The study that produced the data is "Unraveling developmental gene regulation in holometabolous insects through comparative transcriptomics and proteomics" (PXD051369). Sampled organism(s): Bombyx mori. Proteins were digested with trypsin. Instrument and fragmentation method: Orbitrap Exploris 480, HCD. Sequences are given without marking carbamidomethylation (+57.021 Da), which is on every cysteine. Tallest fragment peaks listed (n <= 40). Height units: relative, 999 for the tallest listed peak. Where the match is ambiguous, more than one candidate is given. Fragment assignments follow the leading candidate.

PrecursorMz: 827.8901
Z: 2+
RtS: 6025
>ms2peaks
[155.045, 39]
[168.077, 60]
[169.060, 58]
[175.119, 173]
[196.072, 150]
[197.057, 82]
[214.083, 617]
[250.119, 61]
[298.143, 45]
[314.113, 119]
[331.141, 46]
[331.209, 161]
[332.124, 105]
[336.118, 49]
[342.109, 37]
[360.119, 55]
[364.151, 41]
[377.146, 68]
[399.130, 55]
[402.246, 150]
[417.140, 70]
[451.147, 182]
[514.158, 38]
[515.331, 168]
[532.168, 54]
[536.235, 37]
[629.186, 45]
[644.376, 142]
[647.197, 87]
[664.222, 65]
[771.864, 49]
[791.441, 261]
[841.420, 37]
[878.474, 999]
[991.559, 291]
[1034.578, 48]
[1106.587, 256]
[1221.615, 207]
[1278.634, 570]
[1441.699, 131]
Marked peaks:
y(1)	175.119
b(2)-H2O	196.072
b(2)-NH3	197.057
b(2)	214.083
y(3)	331.209
internal YGD	336.118
b(3)-NH3	360.119
internal SFE	364.151
b(3)	377.146
y(4)	402.246
b(4)-NH3	417.140
internal YGDD	451.147
y(5)	515.331
b(5)-NH3	532.168
y(6)	644.376
b(6)-NH3	647.197
b(6)	664.222
y(7)	791.441
y(8)	878.474
y(9)	991.559
y(10)	1106.587
y(11)	1221.615
y(12)	1278.634
y(13)	1441.699
ID: (ac)-GNYGDDISFELAGVR
Certainty: 0.30